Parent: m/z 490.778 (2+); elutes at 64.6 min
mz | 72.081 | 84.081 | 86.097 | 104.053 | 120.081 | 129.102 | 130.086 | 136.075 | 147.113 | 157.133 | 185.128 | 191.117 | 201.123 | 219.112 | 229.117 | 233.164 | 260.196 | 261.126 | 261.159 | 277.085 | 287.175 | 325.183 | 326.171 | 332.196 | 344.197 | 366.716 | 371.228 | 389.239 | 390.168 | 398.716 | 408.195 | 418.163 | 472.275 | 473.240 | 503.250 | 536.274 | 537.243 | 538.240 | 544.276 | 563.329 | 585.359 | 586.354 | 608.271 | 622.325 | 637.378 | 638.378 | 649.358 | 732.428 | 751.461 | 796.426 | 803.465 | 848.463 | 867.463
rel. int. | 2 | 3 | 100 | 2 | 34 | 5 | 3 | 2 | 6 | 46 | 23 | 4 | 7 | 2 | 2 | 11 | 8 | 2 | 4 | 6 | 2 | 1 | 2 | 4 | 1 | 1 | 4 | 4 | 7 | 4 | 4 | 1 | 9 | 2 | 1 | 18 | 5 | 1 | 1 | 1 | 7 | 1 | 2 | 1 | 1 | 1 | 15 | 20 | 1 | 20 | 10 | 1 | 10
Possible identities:
1) LAFIM[+15.9949]ELK | 0.99
Modifications: oxidation on M5
Matched intensity: 91%
Bond coverage: 7 of 7
Source protein: Glutamate dehydrogenase (PBR_2093, D8DY57)
Location: 275-282
Organism: Segatella baroniae
Observed mass: 979.541 Da
Peak identities:
| m/z | ion |
|---|---|
| 147.113 | y1 |
| 260.196 | y2 |
| 389.239 | y3 |
| 536.274 | y4 |
| 649.358 | y5 |
| 325.183 | y5(2+) |
| 796.426 | y6 |
| 398.716 | y6(2+) |
| 867.463 | y7 |
| 185.128 | b2 |
| 332.196 | b3 |
| 129.102 | y1-H2O |
| 130.086 | y1-NH3 |
| 371.228 | y3-H2O |
| 472.275 | y4-CH4SO |
| 585.359 | y5-CH4SO |
| 732.428 | y6-CH4SO |
| 366.716 | y6-CH4SO(2+) |
| 803.465 | y7-CH4SO |
| 157.133 | a2 |
| 191.117 | internal-AF-CO |
| 219.112 | internal-AF |
| 233.164 | internal-FI-CO |
| 261.126 | internal-IM[+15.9949] |
| 261.159 | internal-FI |
| 277.085 | internal-M[+15.9949]E |
| 390.168 | internal-IM[+15.9949]E |
| 408.195 | internal-FIM[+15.9949] |
| 503.250 | internal-IM[+15.9949]EL |
| 84.081 | imm(K-NH3) |
| 86.097 | imm(L/I) |
| 104.053 | imm(M) |
| 120.081 | imm(F) |

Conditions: The sample was prepared from Segatella baroniae B14. Recorded for this sample: strain: B14; material: cells; medium: M2-B. Proteins were subjected to digestion with trypsin. Fragment spectra were generated by HCD and measured on Q Exactive HF.